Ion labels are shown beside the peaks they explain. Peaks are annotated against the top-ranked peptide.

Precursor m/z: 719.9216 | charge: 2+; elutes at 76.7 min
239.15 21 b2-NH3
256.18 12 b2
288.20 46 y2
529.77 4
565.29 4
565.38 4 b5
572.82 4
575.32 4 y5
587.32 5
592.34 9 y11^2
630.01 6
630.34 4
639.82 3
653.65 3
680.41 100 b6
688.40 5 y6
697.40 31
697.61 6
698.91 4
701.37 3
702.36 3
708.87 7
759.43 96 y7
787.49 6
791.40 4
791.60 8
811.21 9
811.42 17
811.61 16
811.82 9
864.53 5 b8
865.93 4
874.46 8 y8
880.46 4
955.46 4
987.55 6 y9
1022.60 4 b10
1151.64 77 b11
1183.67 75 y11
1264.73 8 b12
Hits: {"VRPVLDALSAEIR": "99%"}
Error: -1.2 ppm; Explained intensity: 74%; Cleavages seen: 9 of 12; Precursor neutral mass: 1437.829 Da

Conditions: Conditions of this sample: organism: acid mine drainage microbial community; material: biofilm; time: time point 0; setting: laboratory bioreactor, 40 °C, aerobic. The peptides come from proteins digested with trypsin. Fragment spectra were generated by CID and measured on LTQ Orbitrap Velos.